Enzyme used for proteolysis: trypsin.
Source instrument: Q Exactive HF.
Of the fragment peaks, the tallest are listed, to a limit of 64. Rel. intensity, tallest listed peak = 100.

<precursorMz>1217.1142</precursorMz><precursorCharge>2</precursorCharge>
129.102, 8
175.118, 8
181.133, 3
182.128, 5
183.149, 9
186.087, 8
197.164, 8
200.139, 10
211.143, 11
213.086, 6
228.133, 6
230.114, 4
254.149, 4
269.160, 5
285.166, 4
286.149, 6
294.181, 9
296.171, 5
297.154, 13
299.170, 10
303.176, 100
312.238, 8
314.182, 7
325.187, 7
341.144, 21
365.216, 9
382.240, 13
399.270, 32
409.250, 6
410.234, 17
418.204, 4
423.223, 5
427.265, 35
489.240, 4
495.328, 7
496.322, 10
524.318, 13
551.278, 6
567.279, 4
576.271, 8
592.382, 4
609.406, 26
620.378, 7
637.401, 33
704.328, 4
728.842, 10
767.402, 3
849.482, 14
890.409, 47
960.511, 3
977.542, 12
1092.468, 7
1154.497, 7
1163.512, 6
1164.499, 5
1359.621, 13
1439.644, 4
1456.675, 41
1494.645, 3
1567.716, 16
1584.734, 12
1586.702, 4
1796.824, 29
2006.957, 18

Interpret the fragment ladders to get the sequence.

The precursor at m/z 1217.1142 with charge 2+ has a neutral mass of 2432.214 Da.

y ions, from the C-terminus, starting at water plus a proton (19.018):
y1 175.118: +156.100 = R
y2 303.176: +128.058 = Q
y3 418.204: +115.028 = D
y4 489.240: +71.036 = A
y5 576.271: +87.031 = S
y6 704.328: +128.057 = Q
y7 890.409: +186.081 = W
y9 1092.468: +202.059 = a gap that fits A + M, or C + V, or D + S (order open)
y10 1163.512: +71.044 = A
y12 1359.621: +196.109 = a gap that fits P + V (order open)
y13 1456.675: +97.054 = P
y14 1584.734: +128.059 = Q
y16 1796.824: +212.090 = a gap that fits D + P (order open)
y18 2006.957: +210.133 = a gap that fits L/I + P (order open)
Taking the last y ion from MH+ leaves 426.26 = an unresolved gap

Reading from the N-terminal end, the b series starts at a proton (1.007):
b2 200.139: +199.132 = a gap that fits A + K (order open)
b3 314.182: +114.043 = N
b4 427.265: +113.083 = L/I
b5 524.318: +97.053 = P
b6 637.401: +113.083 = L/I
b8 849.482: +212.081 = a gap that fits D + P (order open)
b9 977.542: +128.060 = Q

The steps fix [199.132]NLPL[212.081]QP[196.109]A[202.059]WQSADQR, where a mass stands for residues that they leave open. Mass does not tell L from I, so L stands for either.

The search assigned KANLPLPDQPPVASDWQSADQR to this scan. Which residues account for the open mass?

199.132 Da is KA, whose residues add up to 199.132.
212.081 Da is PD, whose residues add up to 212.080.
196.109 Da is PV, whose residues add up to 196.121.
202.059 Da is SD, whose residues add up to 202.059.
Peptide mass: 2432.208 Da (calculated).

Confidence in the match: 0.99
Fragment assignments:
  303.176 y2
  890.409 y7
  1456.675 y13
  427.265 b4
  637.401 b6
  399.270 a4
  1796.824 y16
  609.406 a6
  341.144 internal PDQ
  2006.957 y18
  1567.716 y14-17
  849.482 b8
  524.318 b5
  297.154 b3-17
  1359.621 y12
  1584.734 y14
  977.542 b9
  211.143 internal LP
  299.170 internal ANL
  496.322 a5
  728.842 y13(2+)
  200.139 b2
  183.149 internal LP-28
  365.216 internal PPVA
  294.181 internal PPV
  175.118 y1
  576.271 y5
  186.087 internal AN
  1092.468 y9
  314.182 b3
  325.187 internal NLP
  620.378 b6-17
  228.133 internal NL
  409.250 b4-18
  551.278 internal PLPDQ
  213.086 internal PD
  1163.512 y10
  286.149 y2-17
  296.171 b3-18
  423.223 internal PLPD
  182.128 b2-18
  567.279 internal PPVASD
  704.328 y6
  285.166 y2-18
  418.204 y3
  1439.644 y13-17
  489.240 y4
  960.511 b9-17